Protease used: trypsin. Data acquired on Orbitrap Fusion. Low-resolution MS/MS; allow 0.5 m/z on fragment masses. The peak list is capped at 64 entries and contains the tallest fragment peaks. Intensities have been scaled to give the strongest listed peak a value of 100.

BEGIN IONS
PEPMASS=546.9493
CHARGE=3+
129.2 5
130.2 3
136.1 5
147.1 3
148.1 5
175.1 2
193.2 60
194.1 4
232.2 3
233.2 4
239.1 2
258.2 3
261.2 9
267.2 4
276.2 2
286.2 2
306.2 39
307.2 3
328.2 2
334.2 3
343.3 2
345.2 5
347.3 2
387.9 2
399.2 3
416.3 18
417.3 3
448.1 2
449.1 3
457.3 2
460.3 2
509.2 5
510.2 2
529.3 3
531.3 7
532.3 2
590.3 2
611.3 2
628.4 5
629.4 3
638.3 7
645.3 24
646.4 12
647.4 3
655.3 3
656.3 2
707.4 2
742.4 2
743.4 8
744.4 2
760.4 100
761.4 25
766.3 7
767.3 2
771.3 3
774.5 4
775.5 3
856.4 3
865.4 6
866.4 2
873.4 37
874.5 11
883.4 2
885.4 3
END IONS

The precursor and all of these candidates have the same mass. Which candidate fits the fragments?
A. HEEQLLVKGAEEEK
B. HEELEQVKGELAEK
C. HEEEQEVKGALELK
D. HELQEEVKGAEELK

Answer: B
Ion types: b and y; matched: 3 for A, 14 for B, 3 for C and 9 for D.

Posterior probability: 99%
Assignments: 147.1: y1; 258.2: y2-H2O; 267.2: b2; 276.2: y2; 460.3: y4; 509.2: b4; 510.2: b4 isotope; 590.3: b10++; 628.4: y6-H2O; 638.3: b5; 646.4: y6; 647.4: y6 isotope; 766.3: b6; 767.3: b6 isotope; 774.5: y7; 865.4: b7; 866.4: b7 isotope; 873.4: y8; 874.5: y8 isotope